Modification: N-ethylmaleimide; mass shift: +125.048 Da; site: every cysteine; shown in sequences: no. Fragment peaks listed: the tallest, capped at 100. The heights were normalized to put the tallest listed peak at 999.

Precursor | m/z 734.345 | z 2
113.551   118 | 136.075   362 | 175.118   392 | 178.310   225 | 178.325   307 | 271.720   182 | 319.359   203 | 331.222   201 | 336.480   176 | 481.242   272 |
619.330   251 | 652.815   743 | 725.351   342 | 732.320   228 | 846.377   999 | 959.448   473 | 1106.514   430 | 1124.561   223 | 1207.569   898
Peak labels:
136.075  Imm-Y
175.118  y1
652.815  y11++
725.351  p-H2O++
732.320  y6
846.377  y7
959.448  y8
1106.514  y9
1207.569  y10
First choice: YPTFINANQEDR
Confidence: confident
Modified residues: none; Molecular formula: C64H94N18O22; Theoretical neutral mass: 1466.6790 Da; Residues whose order the peaks leave open: A7-D11

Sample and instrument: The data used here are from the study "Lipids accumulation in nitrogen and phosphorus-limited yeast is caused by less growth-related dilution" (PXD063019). Species in the dataset: Yarrowia lipolytica and Rhodotorula toruloides. Recorded for this sample: strain: IFO0880; material: cells; method: label-free data-dependent acquisition, Orbitrap Fusion Lumos. Proteins were subjected to digestion with trypsin. These are HCD spectra.